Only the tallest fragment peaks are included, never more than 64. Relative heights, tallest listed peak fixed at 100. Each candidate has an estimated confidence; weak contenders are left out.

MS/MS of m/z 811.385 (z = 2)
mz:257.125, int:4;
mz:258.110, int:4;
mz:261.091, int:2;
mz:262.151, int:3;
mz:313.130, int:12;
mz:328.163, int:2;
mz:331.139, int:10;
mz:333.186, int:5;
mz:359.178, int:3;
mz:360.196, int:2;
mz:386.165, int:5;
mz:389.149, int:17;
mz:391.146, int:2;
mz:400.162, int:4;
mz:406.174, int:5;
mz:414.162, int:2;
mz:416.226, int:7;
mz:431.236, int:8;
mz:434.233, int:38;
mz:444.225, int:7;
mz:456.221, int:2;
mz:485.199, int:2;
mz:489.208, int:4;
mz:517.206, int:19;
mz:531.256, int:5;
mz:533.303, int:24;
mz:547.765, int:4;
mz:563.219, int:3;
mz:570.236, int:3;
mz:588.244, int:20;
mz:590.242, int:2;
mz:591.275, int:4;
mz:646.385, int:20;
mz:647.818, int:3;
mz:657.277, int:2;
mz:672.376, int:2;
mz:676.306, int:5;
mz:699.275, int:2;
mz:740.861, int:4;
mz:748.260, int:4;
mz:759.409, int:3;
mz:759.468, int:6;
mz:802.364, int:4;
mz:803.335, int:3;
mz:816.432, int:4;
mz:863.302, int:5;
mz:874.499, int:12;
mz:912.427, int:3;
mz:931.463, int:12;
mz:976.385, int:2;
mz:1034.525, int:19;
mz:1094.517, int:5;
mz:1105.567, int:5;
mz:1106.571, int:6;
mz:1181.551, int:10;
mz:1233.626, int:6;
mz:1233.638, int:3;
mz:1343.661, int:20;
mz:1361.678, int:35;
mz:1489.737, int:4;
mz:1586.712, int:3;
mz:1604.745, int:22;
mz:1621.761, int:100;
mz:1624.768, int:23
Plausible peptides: {"MEQQAC(cam)DLLVTASR": "firm"}
Chemical formula: C65H112N20O24S2
Theoretical neutral mass: 1620.7600 Da
Cleavages seen: 11 of 13
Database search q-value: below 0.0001
Organism: Akkermansia muciniphila
Neutral mass: 1620.755 Da
Order taken from the database: M1-E2, S13-R14
Identified fragments: {"257.125": "QQ internal", "258.110": "EQ internal", "261.091": "b2", "262.151": "y2", "328.163": "QQA internal", "333.186": "y3", "386.165": "EQQ internal", "389.149": "b3", "416.226": "y4-H2O", "434.233": "y4", "489.208": "a4", "517.206": "b4", "533.303": "y5", "570.236": "b5-H2O", "588.244": "b5", "646.385": "y6", "759.468": "y7", "863.302": "b7", "874.499": "y8", "976.385": "b8", "1034.525": "y9", "1105.567": "y10", "1106.571": "y10 iso1", "1233.626": "y11", "1343.661": "y12-H2O", "1361.678": "y12", "1621.761": "precursor"}

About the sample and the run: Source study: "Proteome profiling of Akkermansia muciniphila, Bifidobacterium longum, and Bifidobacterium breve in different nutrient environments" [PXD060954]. The biological source of the sample is Akkermansia muciniphila ATCC BAA-835. The sample: strain: ATCC BAA-835; treatment: monoculture; medium: BHI base medium; material: cell pellet; time: 24 h. enzyme=trypsin. MS used: timsTOF Pro.